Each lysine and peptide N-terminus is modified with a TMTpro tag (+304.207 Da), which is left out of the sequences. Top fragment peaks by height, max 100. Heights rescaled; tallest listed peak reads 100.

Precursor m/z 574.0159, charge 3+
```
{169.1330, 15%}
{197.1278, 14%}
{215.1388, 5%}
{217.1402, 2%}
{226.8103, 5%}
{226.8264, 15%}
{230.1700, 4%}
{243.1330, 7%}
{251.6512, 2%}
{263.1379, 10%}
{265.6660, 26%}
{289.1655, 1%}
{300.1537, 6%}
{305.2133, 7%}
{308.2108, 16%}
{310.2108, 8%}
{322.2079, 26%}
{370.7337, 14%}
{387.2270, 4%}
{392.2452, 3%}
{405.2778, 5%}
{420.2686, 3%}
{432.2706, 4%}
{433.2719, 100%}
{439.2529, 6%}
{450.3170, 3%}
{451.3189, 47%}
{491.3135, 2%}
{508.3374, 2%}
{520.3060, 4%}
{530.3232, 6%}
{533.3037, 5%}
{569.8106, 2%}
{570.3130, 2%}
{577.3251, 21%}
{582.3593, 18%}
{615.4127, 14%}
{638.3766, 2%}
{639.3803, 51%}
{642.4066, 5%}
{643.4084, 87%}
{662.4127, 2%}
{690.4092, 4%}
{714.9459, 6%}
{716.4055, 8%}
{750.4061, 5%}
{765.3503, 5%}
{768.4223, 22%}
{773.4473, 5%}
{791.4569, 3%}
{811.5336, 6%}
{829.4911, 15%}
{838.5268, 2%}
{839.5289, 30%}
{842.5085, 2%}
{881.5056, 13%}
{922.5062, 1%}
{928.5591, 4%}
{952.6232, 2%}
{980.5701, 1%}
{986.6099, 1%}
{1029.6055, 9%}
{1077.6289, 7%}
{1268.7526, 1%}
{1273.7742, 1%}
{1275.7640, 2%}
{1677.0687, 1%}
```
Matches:
1. QPLPVLEGMK (very high)
Modifications: only the fixed ones
Elemental formula: C66[13C]14H136N14[15N]4O20S
Calculated mass: 1719.0250 Da
Error: +0.5 ppm
Share of listed intensity explained: 65%
Backbone bonds with an ion: 9 of 9
Source protein: DUF2066 domain-containing protein (Bd2077, Q6MLD5)
Position in protein: 315-324
Order not shown by the fragments: none
Peak identities: {"169.1330": "internal PV-CO", "197.1278": "internal PV", "215.1388": "internal LE-CO", "243.1330": "internal LE", "300.1537": "internal LEG", "305.2133": "intact tag", "310.2108": "internal LPV", "405.2778": "a1", "433.2719": "b1", "439.2529": "internal PVLE", "451.3189": "y1", "530.3232": "b2", "582.3593": "y2", "615.4127": "a3", "639.3803": "y3", "643.4084": "b3", "750.4061": "y4-H2O", "768.4223": "y4", "811.5336": "a5", "839.5289": "b5", "881.5056": "y5", "980.5701": "y6", "1077.6289": "y7"}

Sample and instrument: organism=Bdellovibrio bacteriovorus HD100. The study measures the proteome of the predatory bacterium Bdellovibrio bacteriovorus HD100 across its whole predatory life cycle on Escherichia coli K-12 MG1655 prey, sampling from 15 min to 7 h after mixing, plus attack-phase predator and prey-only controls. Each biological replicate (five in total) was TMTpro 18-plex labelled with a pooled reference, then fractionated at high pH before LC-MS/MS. Sample conditions: strain: HD100 and K-12 MG1655; material: cell pellet; genotype: wild type; medium: Ca/HEPES buffer. Proteins were digested with trypsin. The instrument was Orbitrap Fusion Lumos.